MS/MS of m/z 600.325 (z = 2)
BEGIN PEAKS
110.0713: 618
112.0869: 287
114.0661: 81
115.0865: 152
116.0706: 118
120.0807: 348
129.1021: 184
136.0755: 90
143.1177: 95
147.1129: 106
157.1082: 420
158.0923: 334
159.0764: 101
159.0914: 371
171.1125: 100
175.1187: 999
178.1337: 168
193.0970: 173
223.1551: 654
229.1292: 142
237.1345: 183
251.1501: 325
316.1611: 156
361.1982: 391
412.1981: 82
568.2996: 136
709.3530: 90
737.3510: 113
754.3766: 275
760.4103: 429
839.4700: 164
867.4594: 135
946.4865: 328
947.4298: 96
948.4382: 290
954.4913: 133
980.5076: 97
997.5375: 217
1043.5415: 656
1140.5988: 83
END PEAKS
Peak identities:
175.1187 → y1 +R
760.4103 → y7
946.4865 → y8 +W
1043.5415 → y9 +P
568.2996 → b5
754.3766 → b6 +W
867.4594 → b7 +L
954.4913 → b8 +S
157.1082 → y1-H2O
158.0923 → y1-NH3
229.1292 → y2-NH3
316.1611 → y3-NH3
237.1345 → b2-NH3
737.3510 → b6-NH3
839.4700 → a7
159.0764 → int(SA)
412.1981 → int(PWGA)
112.0869 → imm(R-NH3)
159.0914 → imm(W)
Ranking: {"RPWGAWLSAR": 0.99}
Modified residues: none | Molecular formula: C56H82N18O12 | Monoisotopic mass: 1198.6360 Da | Protein: GTPase IMAP family member 1 (GIMAP1, Q8WWP7) | Taxon: Homo sapiens | Measured neutral mass: 1198.635 Da | Order not fixed by the main ion series: G4-A5

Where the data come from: The analysed material came from Homo sapiens. Experimental condition: clinical group: histologically normal; time: adult; material: natural killer cells; extract: SDS-PAGE gel protein fractionation; method: gel fractionation, LTQ Orbitrap Velos; fraction: 03. Digestion enzyme: trypsin. The peptide ions were fragmented by HCD.